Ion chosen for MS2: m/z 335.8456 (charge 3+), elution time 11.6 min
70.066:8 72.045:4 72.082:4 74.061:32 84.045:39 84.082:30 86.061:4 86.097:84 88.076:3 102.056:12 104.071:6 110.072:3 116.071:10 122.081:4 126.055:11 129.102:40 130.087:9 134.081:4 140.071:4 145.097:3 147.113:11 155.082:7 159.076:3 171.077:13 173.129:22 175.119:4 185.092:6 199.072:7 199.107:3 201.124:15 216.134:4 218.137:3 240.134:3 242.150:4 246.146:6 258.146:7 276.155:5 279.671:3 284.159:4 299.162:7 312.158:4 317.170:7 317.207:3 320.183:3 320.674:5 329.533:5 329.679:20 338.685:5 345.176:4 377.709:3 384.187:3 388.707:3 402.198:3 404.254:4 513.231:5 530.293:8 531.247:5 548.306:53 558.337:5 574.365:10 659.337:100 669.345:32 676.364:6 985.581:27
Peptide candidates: {"ESIQGSKEK": "firm"}
Calculated mass: 1004.5138 Da; Error: +1.1 ppm; Bonds covered: 6 of 8; Measured neutral mass: 1004.515 Da; Order not fixed by the main ion series: E1-I3
Fragment matches: y1++ at 74.061, imm(E-H2O) at 84.045, imm(K-NH3) at 84.082, imm(L/I) at 86.097, a1 at 102.056, y1-H2O at 129.102, y1-NH3 at 130.087, y1 at 147.113, internal SI-CO at 173.129, b2-H2O at 199.072, internal SI at 201.124, internal SK at 216.134, internal IQ at 242.150, y4++ at 246.146, y2-H2O at 258.146, y2 at 276.155, b3-H2O at 312.158, y6-H2O++ at 329.679, y6++ at 338.685, internal SKE at 345.176, internal GSKE at 402.198, y3 at 404.254, y5-H2O at 530.293, y5 at 548.306, y6-NH3 at 659.337, y6 at 676.364

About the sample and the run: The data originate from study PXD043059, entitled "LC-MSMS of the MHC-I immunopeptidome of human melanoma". The sample analysed here came from Homo sapiens. Conditions of this sample: extract: MHC class I immunoprecipitated peptides. Sample preparation did not include digestion with a protease. Which instrument? orbitrap.